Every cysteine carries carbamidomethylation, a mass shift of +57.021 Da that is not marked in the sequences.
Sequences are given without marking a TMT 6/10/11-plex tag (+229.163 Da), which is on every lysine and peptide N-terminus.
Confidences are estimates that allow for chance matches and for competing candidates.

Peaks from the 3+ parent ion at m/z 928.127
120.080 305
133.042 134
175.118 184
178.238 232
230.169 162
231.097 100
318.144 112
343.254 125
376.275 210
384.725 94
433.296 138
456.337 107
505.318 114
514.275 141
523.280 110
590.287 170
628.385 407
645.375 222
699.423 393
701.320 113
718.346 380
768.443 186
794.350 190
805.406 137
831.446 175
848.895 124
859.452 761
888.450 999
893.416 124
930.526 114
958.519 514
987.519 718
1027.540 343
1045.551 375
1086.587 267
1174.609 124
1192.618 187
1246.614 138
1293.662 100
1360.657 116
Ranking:
#1 LLGDACVSFTENCVVGIQANTER, confident, 99%
PTMs: only the fixed ones
Calculated monoisotopic mass: 2781.3629 Da
Backbone bonds with an ion: 17 of 22
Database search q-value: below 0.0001
Peak assignments: 120.08: imm. F, 133.04: imm. C(cam), 175.12: y1+, 230.17: tag ion, 231.10: internal-TE, 343.25: b1+, 456.34: b2+, 590.29: y5+, 628.39: b4+, 699.42: b5+, 701.32: y6-NH3+, 718.35: y6+, 859.45: b6+, 888.45: y8+, 930.53: a7+, 958.52: b7+, 987.52: y9+, 1027.54: b8-H2O+, 1045.55: b8+, 1086.59: y10+, 1174.61: b9-H2O+, 1192.62: b9+, 1246.61: y11+, 1293.66: b10+, 1360.66: y12+

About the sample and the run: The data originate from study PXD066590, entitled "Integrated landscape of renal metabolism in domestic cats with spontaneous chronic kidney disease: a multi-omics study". The sample derives from Felis catus. Sample conditions: material: kidney cortex. Proteins were cut into peptides with trypsin. Acquired on Orbitrap Fusion Lumos.